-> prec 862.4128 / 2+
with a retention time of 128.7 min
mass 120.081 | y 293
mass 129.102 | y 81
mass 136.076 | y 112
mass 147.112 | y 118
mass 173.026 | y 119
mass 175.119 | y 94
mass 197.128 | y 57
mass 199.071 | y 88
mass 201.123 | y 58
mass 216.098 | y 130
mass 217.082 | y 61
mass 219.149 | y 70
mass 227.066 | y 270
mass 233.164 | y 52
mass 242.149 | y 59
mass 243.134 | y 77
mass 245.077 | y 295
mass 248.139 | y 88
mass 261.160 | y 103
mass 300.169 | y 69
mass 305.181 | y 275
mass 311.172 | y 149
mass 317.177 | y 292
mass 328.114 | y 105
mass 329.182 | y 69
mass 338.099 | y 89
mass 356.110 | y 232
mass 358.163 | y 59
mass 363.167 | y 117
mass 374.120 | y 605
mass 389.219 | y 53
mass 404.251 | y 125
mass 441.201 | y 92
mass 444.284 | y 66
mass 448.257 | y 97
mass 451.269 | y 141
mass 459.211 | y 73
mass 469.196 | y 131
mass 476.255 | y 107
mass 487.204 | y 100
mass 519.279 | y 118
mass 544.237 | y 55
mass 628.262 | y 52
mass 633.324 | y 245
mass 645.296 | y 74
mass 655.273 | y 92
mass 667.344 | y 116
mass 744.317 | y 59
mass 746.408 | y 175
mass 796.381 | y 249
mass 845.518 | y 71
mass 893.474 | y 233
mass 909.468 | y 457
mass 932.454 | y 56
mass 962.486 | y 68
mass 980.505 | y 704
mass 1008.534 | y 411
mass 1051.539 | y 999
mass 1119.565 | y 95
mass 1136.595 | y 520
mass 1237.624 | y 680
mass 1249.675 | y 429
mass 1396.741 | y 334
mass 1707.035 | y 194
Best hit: EDELWASFLNDVGTK, probability 0.99
Modifications: none
Elemental formula: C77H114N18O27
Monoisotopic mass: 1722.8101 Da
Precursor error: +0.6 ppm
Intensity explained: 56%
Precursor neutral mass: 1722.811 Da
Stretches of unproven order: E1-D2, G13-T14
Ion assignments: 120.08: imm(F); 129.10: y1-H2O; 147.11: y1; 217.08: a2; 227.07: b2-H2O; 233.16: internal FL-CO; 243.13: internal EL; 245.08: b2; 261.16: internal FL; 300.17: internal LW; 305.18: y3; 356.11: b3-H2O; 358.16: internal DEL; 374.12: b3; 404.25: y4; 459.21: a4; 469.20: b4-H2O; 487.20: b4; 519.28: y5; 544.24: internal DELW; 633.32: y6; 655.27: b5-H2O; 667.34: y12-NH3++; 744.32: b6; 746.41: y7; 893.47: y8; 962.49: y9-H2O; 980.51: y9; 1051.54: y10; 1237.62: y11

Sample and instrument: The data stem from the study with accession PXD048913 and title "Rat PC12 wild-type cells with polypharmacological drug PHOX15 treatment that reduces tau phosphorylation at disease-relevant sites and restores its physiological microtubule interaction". Sample species: Rattus norvegicus. Proteins were proteolysed with trypsin. For these measurements the instrument was Q Exactive.